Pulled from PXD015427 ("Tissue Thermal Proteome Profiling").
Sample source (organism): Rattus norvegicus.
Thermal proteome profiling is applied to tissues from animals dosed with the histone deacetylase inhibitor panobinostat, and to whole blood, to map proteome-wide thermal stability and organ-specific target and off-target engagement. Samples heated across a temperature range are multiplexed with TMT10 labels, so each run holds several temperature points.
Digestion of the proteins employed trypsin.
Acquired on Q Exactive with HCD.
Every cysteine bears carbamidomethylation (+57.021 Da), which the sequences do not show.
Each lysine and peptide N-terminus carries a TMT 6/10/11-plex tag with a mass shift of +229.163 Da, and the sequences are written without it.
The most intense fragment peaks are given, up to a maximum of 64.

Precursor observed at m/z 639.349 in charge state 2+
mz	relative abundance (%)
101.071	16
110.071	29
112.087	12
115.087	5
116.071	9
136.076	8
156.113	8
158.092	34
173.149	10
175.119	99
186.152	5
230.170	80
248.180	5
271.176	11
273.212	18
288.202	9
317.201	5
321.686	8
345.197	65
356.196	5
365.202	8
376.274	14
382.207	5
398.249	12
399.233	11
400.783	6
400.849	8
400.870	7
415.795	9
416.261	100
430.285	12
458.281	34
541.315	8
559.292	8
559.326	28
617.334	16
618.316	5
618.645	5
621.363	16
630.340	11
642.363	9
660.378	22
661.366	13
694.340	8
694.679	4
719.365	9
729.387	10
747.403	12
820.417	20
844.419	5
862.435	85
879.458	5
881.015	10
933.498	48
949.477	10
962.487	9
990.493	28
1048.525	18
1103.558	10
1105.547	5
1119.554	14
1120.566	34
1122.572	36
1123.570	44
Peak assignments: 101.071 (imm Q), 112.087 (imm R-NH3), 158.092 (y1-NH3), 175.119 (y1), 230.170 (intact tag), 271.176 (y2-NH3), 288.202 (y2), 317.201 (a1), 345.197 (b1), 398.249 (y3-H2O), 399.233 (y3-NH3), 416.261 (y3), 430.285 (a2), 458.281 (b2), 541.315 (b3-H2O), 559.326 (b3), 618.316 (y5), 630.340 (precursor-H2O^2), 642.363 (b4-H2O), 660.378 (b4), 719.365 (y6), 729.387 (b5-H2O), 747.403 (b5), 820.417 (y7), 844.419 (b6-H2O), 862.435 (b6), 933.498 (y8), 990.493 (b7)
Putative peptide: DLTTSDQLR
Confidence: 99%
Mods: only the fixed ones | Molecular formula: C50[13C]4H93N14[15N]O20 | Calculated mass: 1276.6826 Da | Matched intensity: 65% | Precursor neutral mass: 1276.683 Da | Order taken from the database: none